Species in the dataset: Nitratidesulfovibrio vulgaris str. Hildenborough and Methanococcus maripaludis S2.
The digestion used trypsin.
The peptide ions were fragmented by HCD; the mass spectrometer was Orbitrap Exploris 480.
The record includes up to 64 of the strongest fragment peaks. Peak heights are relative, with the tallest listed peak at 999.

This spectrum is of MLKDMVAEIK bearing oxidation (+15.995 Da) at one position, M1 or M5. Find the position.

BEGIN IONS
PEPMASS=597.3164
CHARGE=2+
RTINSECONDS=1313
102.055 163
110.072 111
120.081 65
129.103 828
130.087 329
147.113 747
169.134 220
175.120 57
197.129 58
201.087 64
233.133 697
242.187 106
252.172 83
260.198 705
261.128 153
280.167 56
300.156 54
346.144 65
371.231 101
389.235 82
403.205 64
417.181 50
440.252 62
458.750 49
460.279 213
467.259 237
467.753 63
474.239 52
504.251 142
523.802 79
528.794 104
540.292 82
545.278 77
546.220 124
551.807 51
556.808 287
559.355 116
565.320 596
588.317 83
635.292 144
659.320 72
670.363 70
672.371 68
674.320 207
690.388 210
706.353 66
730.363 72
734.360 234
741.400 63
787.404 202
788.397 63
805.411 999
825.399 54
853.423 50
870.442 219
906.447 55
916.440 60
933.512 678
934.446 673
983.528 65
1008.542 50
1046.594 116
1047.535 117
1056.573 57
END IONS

For y8 2+ at 467.259, y7 at 805.411 and y8 at 933.512, M1 gives a match and placement on M5 gives none. Site: M1. Peptide: M[Oxidation]LKDMVAEIK.

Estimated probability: 90%
Fragment ions: 102.055 = E immonium, 129.103 = y1-H2O, 130.087 = y1-NH3, 147.113 = y1, 197.129 = b2-CH4SO, 201.087 = int(AE), 233.133 = a2, 242.187 = y2-H2O, 260.198 = y2, 261.128 = b2, 300.156 = int(VAE), 346.144 = int(DMV), 371.231 = y3-H2O, 403.205 = b7 2+, 417.181 = int(DMVA), 440.252 = b4-CH4SO, 458.750 = y8-NH3 2+, 460.279 = y4, 467.259 = y8 2+, 474.239 = int(KDMV), 504.251 = b4, 523.802 = y9 2+, 565.320 = parent-CH4SO 2+, 588.317 = parent-H2O 2+, 635.292 = b5, 670.363 = b6-CH4SO, 672.371 = y6-H2O, 690.388 = y6, 734.360 = b6, 741.400 = b7-CH4SO, 787.404 = y7-H2O, 805.411 = y7, 870.442 = b8-CH4SO, 906.447 = a8, 933.512 = y8, 934.446 = b8, 983.528 = b9-CH4SO, 1046.594 = y9, 1047.535 = b9